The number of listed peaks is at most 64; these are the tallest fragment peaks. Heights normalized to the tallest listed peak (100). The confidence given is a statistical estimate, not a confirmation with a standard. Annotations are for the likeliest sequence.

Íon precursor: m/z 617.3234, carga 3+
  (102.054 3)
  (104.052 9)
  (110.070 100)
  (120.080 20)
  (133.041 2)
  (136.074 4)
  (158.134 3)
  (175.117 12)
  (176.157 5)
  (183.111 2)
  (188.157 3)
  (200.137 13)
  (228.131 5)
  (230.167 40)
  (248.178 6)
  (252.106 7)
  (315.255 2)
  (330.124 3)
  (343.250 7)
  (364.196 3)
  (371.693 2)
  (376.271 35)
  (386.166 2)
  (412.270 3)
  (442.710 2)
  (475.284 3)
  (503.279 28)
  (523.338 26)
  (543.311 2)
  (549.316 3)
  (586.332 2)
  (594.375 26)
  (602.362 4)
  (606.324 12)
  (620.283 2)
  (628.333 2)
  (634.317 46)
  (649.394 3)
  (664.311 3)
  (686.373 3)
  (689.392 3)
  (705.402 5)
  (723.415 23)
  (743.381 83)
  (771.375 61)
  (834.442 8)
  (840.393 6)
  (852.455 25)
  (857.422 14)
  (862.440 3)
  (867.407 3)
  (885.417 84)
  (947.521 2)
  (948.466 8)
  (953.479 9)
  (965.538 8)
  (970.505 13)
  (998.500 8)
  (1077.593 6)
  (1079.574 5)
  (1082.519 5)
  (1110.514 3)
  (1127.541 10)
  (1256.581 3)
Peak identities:
376.271 → y(1)
523.338 → y(2)
594.375 → y(3)
723.415 → y(4)
852.455 → y(5)
965.538 → y(6)
1079.574 → y(7)
343.250 → b(1)
503.279 → b(2)
634.317 → b(3)
771.375 → b(4)
885.417 → b(5)
998.500 → b(6)
1127.541 → b(7)
1256.581 → b(8)
664.311 → b(9)++
705.402 → y(4)-H2O
834.442 → y(5)-H2O
947.521 → y(6)-H2O
867.407 → b(5)-H2O
1110.514 → b(7)-NH3
620.283 → b(8)-NH3++
315.255 → a(1)
475.284 → a(2)
606.324 → a(3)
743.381 → a(4)
857.422 → a(5)
970.505 → a(6)
200.137 → internal NI-CO
228.131 → internal NI
252.106 → internal HN
330.124 → internal EEA
102.054 → Imm-E
104.052 → Imm-M
110.070 → Imm-H
120.080 → Imm-F
133.041 → Imm-C(cam)
230.167 → whole tag
Proposed peptides:
1. [+229.1629]-LC[+57.0215]MHNIEEAFK[+229.1629] (99%)
Precursor mass error: -8.0 ppm
Share of listed intensity explained: 87%
Source protein: Thymus-specific serine protease (NEMVEDRAFT_v1g175585, A7SYK4)
Residues: 239-249
Observed mass: 1848.948 Da
Order not fixed by the main ion series: none

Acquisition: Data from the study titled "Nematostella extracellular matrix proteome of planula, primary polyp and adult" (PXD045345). The sample analysed here came from Nematostella vectensis. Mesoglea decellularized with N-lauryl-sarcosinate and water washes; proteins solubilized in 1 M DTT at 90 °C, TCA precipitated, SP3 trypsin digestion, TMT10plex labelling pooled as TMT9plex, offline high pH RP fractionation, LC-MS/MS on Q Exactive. The sample: material: decellularized mesoglea (extracellular matrix). The digest was prepared with trypsin. Run on Q Exactive.